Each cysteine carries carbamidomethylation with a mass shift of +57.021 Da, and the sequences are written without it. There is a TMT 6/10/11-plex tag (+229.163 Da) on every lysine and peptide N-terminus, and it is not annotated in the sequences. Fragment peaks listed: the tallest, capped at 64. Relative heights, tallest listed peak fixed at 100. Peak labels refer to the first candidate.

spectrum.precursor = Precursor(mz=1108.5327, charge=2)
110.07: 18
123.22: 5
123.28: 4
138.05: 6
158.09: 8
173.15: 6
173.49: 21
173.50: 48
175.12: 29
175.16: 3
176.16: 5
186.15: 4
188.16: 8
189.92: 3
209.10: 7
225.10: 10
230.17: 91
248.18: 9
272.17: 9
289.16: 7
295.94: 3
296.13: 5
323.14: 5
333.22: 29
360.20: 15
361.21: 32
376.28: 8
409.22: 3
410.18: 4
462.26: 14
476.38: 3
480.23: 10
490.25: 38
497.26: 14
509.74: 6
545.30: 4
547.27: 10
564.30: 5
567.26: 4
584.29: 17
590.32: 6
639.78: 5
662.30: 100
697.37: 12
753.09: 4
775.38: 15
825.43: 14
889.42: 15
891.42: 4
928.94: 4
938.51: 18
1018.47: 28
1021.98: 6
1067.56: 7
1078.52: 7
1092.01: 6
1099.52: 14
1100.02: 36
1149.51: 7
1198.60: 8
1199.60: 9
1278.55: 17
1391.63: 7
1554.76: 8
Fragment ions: {"immonium H": 110.07, "y1-NH3": 158.09, "y1": 175.12, "int(HA)": 209.10, "int(SH)": 225.10, "cleaved tag": 230.17, "y2": 289.16, "int(SHA)": 296.13, "int(HAN)": 323.14, "a1": 333.22, "y3": 360.20, "b1": 361.21, "int(LSHA)": 409.22, "int(SHAN)": 410.18, "a2": 462.26, "y4-NH3": 480.23, "b2": 490.25, "y4": 497.26, "b3": 547.27, "y5-NH3": 567.26, "y5": 584.29, "b4": 662.30, "y6": 697.37, "b5": 775.38, "y7": 825.43, "b6": 889.42, "b14 2+": 928.94, "y8": 938.51, "b7": 1018.47, "y9": 1067.56, "p-H2O 2+": 1099.52, "p-NH3 2+": 1100.02, "b8": 1149.51, "y10": 1198.60, "y10 13C": 1199.60, "b9": 1278.55, "b10": 1391.63, "y13": 1554.76}
Ranking: {"MEGDLNEMEIQLSHANR": 0.99}
Modified residues: only the fixed ones; Formula: C88[13C]4H151N26[15N]O32S2; Calculated monoisotopic mass: 2215.0564 Da; Mass error: -2.5 ppm; Intensity explained: 78%; Bonds covered: 16 of 16; Precursor neutral mass: 2215.051 Da

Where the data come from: Species: Sus scrofa domesticus. Experimental condition: strain: Large White; material: myocardial tissue. The proteins were cleaved with trypsin. Tandem mass spectra were obtained on Orbitrap Fusion by means of HCD fragmentation.